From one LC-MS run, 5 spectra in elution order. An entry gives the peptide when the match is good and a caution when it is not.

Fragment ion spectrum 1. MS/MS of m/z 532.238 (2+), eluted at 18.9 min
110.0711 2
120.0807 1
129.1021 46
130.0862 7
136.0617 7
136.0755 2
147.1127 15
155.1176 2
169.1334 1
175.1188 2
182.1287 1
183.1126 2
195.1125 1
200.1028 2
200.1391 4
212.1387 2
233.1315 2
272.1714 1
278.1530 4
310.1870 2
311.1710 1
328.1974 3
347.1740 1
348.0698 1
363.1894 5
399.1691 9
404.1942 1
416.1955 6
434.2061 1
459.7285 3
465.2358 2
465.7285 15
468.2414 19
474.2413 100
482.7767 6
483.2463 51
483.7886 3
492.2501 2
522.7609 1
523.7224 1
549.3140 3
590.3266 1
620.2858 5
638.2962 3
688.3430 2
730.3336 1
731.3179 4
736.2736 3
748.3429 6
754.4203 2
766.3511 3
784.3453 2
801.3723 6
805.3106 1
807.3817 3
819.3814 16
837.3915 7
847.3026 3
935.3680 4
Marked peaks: y1 +K at 147.1127; y2 +M at 278.1530; y6 at 736.2736; y8 +AQ at 935.3680; b2 +KA at 200.1391; b3 +Q at 328.1974; y1-H2O at 129.1021; y1-NH3 at 130.0862; y3-H3PO4 at 347.1740; y4-H3PO4 at 434.2061; y6-H3PO4 at 638.2962; y7-H3PO4 at 766.3511; y7-NH3 at 847.3026; y8-H3PO4 at 837.3915; b2-H2O at 182.1287; b2-NH3 at 183.1126; b3-H2O at 310.1870; b3-NH3 at 311.1710; b7-H3PO4 at 688.3430; b8-H3PO4 at 819.3814; parent-H3PO4++ at 483.2463; parent-NH3++ at 523.7224; int(AQGF) at 404.1942; F immonium at 120.0807
Leading candidate: KAQGFSS[Phospho]MK, probability 60%; alternatively KAQGFS[Phospho]SMK, probability 35%
Observed mass: 1062.461 Da

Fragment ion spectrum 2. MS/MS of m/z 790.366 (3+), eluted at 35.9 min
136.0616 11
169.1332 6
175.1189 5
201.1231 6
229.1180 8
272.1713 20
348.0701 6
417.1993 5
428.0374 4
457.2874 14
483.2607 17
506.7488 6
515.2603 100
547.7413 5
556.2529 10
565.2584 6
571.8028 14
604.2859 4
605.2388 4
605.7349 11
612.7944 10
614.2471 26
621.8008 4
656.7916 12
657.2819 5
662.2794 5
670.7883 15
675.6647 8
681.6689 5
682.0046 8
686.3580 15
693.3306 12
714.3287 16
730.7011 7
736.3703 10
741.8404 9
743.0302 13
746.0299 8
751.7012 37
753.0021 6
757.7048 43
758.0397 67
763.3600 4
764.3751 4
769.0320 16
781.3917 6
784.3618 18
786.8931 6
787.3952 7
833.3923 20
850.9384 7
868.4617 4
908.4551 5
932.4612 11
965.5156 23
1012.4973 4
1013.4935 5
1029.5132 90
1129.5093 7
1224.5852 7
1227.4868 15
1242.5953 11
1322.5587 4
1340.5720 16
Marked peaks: y1 +R at 175.1189; y2 +P at 272.1713; y4 +GK at 457.2874; y6 +ND at 686.3580; y7 +M[Oxidation] at 833.3923; y7++ at 417.1993; y8 +V at 932.4612; y9 +P at 1029.5132; y9++ at 515.2603; y10++ +L at 571.8028; y14++ at 736.3703; y15++ +T at 786.8931; y16++ +K at 850.9384; y17++ +D at 908.4551; y20+++ +GT[Phospho]S at 714.3287; b2 +LD at 229.1180; b12 at 1227.4868; b12++ at 614.2471; b13 +L at 1340.5720; b13++ at 670.7883; y8-CH4SO at 868.4617; y9-CH4SO at 965.5156; y9-CH4SO++ at 483.2607; y9-NH3++ at 506.7488; b12-H3PO4 at 1129.5093; b12-H3PO4++ at 565.2584; b12-H2O++ at 605.2388; b12-NH3++ at 605.7349; b13-H3PO4 at 1242.5953; b13-H2O at 1322.5587; b13-H3PO4++ at 621.8008; b13-NH3++ at 662.2794; a2 at 201.1231; parent-H3PO4+++ at 757.7048; parent-CH4SO+++ at 769.0320; parent-H2O+++ at 784.3618; parent-H3PO4+++ isotope at 758.0397; y15++ isotope at 787.3952
Leading candidate: LDGT[Phospho]SDKTGTGNLPVM[Oxidation]NDGKPR, probability 50%; alternatively LDGTS[Phospho]DKTGTGNLPVM[Oxidation]NDGKPR, probability 50%
Observed mass: 2368.076 Da

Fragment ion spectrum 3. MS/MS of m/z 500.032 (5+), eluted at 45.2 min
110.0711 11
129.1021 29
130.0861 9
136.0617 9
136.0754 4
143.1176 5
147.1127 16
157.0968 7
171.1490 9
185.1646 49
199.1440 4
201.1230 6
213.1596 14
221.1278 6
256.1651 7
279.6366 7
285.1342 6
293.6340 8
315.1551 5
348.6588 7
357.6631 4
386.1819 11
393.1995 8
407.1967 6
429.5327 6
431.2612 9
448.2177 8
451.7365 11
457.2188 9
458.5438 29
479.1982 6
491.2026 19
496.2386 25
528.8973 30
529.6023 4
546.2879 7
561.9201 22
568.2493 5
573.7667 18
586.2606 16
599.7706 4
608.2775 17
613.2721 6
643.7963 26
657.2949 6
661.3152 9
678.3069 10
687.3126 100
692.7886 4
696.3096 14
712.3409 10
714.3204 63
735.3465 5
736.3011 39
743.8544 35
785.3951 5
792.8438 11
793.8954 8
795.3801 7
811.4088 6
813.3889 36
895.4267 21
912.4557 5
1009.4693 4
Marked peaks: y1 +K at 147.1127; y4 +NGI at 431.2612; y5 +D at 546.2879; y6 +D at 661.3152; y8 +PH at 895.4267; y8++ at 448.2177; y9 +N at 1009.4693; y10++ +H at 573.7667; y12++ +AS[Phospho] at 692.7886; y13++ +S at 736.3011; y13+++ at 491.2026; y14++ +I at 792.8438; y14+++ at 528.8973; y15+++ +V at 561.9201; b3 +TFH at 386.1819; b4 +A at 457.2188; b5 +E at 586.2606; b5++ at 293.6340; b6 +A at 657.2949; b7 +G at 714.3204; b7++ at 357.6631; b8 +V at 813.3889; b8++ at 407.1967; b9 +V at 912.4557; y1-H2O at 129.1021; y1-NH3 at 130.0861; y11-H3PO4++ at 608.2775; y12-H3PO4++ at 643.7963; y13-H3PO4++ at 687.3126; y14-H3PO4++ at 743.8544; b5-H2O at 568.2493; b7-H2O at 696.3096; b7-H2O++ at 348.6588; b8-H2O at 795.3801; a2 at 221.1278; a8 at 785.3951; int(GV) at 157.0968; int(VV-CO) at 171.1490; int(VI-CO) at 185.1646; int(VV) at 199.1440; int(IS) at 201.1230; int(VI) at 213.1596; int(GVV) at 256.1651; int(FH) at 285.1342; H immonium at 110.0711
Leading candidate: TFHAEAGVVISAS[Phospho]HNPHDDNGIK, probability 99%
Observed mass: 2495.124 Da
Residues the ladder does not order: T1-H3, A12-S13, P16-H17, N20-I22

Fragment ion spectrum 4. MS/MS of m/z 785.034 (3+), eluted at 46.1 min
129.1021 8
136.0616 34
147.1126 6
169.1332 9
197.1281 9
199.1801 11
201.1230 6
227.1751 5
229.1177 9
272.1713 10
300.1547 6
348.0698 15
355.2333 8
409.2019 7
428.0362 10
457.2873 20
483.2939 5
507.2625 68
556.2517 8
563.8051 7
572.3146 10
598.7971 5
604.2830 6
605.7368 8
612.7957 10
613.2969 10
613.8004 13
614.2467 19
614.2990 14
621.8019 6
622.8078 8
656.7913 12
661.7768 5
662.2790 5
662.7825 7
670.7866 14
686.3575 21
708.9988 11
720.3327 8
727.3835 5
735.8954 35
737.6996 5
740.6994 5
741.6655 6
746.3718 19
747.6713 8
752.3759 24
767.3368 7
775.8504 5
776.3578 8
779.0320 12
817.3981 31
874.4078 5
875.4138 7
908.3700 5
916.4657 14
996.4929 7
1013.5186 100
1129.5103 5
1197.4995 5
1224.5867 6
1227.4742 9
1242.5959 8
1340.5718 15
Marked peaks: y2 +PR at 272.1713; y4 +GK at 457.2873; y5 +D at 572.3146; y6 +N at 686.3575; y7 +M at 817.3981; y7++ at 409.2019; y8 +V at 916.4657; y9 +P at 1013.5186; y9++ at 507.2625; y10++ +L at 563.8051; y20+++ at 708.9988; b2 +LD at 229.1177; b9 at 875.4138; b12++ +T[Phospho]GN at 614.2467; b13 +L at 1340.5718; b13++ at 670.7866; y9-NH3 at 996.4929; y16-NH3++ at 874.4078; b12-H3PO4 at 1129.5103; b12-NH3++ at 605.7368; b13-H3PO4 at 1242.5959; b13-H3PO4++ at 621.8019; b13-NH3++ at 662.2790; a2 at 201.1230; parent-H3PO4+++ at 752.3759; parent-H2O+++ at 779.0320; int(PV-CO) at 169.1332; int(PV) at 197.1281; b13-NH3++ isotope at 662.7825
Leading candidate: LDGTSDKTGT[Phospho]GNLPVMNDGKPR, probability 45%; alternatively LDGTSDKT[Phospho]GTGNLPVMNDGKPR, probability 15%; alternatively LDGTS[Phospho]DKTGTGNLPVMNDGKPR, probability 15%; alternatively LDGT[Phospho]SDKTGTGNLPVMNDGKPR, probability 15%
Observed mass: 2352.080 Da

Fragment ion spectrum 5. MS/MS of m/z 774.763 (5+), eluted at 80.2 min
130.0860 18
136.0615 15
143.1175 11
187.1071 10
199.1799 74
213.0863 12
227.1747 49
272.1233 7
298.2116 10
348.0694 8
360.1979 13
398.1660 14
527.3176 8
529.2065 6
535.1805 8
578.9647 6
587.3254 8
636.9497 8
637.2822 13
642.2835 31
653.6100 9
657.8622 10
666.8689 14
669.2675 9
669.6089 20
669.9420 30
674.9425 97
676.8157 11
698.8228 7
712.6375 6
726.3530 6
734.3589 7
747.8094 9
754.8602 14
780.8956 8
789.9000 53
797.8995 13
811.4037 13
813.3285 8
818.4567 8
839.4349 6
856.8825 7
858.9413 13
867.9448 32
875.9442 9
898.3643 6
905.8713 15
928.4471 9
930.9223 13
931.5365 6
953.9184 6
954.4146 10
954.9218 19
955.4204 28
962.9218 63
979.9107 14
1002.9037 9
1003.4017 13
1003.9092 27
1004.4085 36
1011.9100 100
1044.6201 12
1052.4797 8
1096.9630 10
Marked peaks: y4 at 360.1979; y6 +NL at 587.3254; y7 +M[Oxidation] at 734.3589; y9 +GH at 928.4471; y14++ at 747.8094; y15++ +M at 813.3285; y17++ +GQ at 905.8713; y19++ +PD at 1011.9100; y19+++ at 674.9425; y20+++ +L at 712.6375; y21++ +G at 1096.9630; b2 +LL at 227.1747; b3 +A at 298.2116; b5 +TQ at 527.3176; b8 +PHG at 818.4567; b9 +L at 931.5365; b10 +I at 1044.6201; b14++ at 666.8689; b16++ +MD at 789.9000; b17++ +V at 839.4349; b18++ +G at 867.9448; y14-H3PO4++ at 698.8228; y17-H3PO4++ at 856.8825; y19-H3PO4++ at 962.9218; y19-CH4SO++ at 979.9107; y19-H2O++ at 1002.9037; y19-NH3++ at 1003.4017; b14-H2O++ at 657.8622; b16-H2O++ at 780.8956; b18-H2O++ at 858.9413; a2 at 199.1799; int(PD) at 213.0863; int(DVG) at 272.1233; int(PDGQ) at 398.1660; int(PDGQM) at 529.2065; y19-NH3++ isotope at 1003.9092; y19-NH3++ 2nd isotope at 1004.4085
Leading candidate: LLATQPHGLISGSGMDVGLPDGQMGNS[Phospho]EVGHM[Oxidation]NLGAGR, probability 90%
Observed mass: 3868.779 Da
Residues the ladder does not order: T4-Q5, P6-G8, S11-G14, M15-D16, P20-D21, G22-Q23, G25-V29, G30-H31, N33-L34, G35-R38

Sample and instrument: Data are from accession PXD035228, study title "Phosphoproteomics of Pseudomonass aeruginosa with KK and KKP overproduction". Material from Pseudomonas aeruginosa PAO1 was analysed. LB cultures with L-arabinose induction; urea lysis, trypsin digestion, reduction/alkylation, phosphopeptide enrichment; nano-LC (EASY-nLC 1000, 15 cm C18) with data-dependent MS/MS on Q Exactive Plus/HF; MaxQuant search. Sample conditions: strain: PAO1; genotype: overexpression of pfkA-pfkB-pfpC (KKP) from pHERD20T; treatment: L-arabinose induction; medium: LB with ampicillin. Digestion was done with trypsin. The fragmentation method was HCD, and the measurements were made on Q Exactive HF.